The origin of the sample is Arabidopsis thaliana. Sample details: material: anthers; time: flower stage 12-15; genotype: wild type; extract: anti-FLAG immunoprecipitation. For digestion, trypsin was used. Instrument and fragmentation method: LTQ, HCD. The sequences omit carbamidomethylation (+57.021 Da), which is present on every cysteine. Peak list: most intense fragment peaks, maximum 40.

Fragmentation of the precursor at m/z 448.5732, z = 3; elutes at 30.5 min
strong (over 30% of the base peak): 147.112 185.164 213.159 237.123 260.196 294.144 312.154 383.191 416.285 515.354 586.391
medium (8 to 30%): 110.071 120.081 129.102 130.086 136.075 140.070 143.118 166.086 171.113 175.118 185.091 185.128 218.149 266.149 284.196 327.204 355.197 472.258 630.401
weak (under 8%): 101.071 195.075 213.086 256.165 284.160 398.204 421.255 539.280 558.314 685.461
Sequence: ETGLGSQLHFVR
Confidence in the match: fairly high, 90%
Modified residues: none
Elemental formula: C59H94N18O18
Share of listed intensity explained: 15%
Backbone bonds with an ion: 4 of 11
Observed mass: 1342.698 Da
Explained peaks:
- 175.118: y1
- 421.255: y3
- 558.314: y4
- 472.258: y8++
- 213.086: b2-H2O
- 383.191: b4-H2O
- 101.071: Q immonium
- 110.071: H immonium
- 120.081: F immonium